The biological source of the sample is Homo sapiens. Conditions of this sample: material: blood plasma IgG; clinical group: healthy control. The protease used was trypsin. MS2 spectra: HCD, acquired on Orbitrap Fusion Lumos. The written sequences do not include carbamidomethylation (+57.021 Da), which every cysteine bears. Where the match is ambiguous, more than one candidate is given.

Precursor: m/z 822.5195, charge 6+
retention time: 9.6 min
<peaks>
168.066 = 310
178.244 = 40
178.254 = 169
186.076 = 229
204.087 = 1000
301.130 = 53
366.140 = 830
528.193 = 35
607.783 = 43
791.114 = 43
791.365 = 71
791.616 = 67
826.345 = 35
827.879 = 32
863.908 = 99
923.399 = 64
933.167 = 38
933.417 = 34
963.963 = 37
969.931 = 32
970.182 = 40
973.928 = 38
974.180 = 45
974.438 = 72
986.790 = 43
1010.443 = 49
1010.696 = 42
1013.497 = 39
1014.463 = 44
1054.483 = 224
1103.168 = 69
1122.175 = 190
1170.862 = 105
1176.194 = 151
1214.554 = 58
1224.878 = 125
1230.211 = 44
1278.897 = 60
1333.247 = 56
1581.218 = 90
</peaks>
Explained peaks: 168.07 oxonium HexNAc-2H2O; 186.08 oxonium HexNAc-H2O; 204.09 oxonium HexNAc; 301.13 b2; 366.14 oxonium HexHexNAc; 528.19 oxonium Hex2HexNAc; 607.78 y10^2; 791.11 Y1^4; 791.37 Y1^4+i; 791.62 Y1^4+2i; 826.35 y6; 863.91 y14^2; 923.40 y7; 963.96 y16^2; 986.79 Y0^3; 1013.50 y17^2; 1054.48 Y1^3; 1103.17 Y1+Fuc^3; 1122.18 Y2^3; 1170.86 Y2+Fuc^3; 1176.19 Y3^3; 1214.55 y10; 1230.21 Y4^3; 1581.22 Y1^2
Candidates, best first:
1. HYTN[+1971.7189]SSQDVTVPCRVPPPPPCCHPR (0.90)
Modifications: an N-glycan of composition HexNAc5Hex5Fuc1 on N4
Molecular formula: C201H317N45O92S3
Calculated mass: 4929.0672 Da
Precursor error: +1.2 ppm
Explained intensity: 81%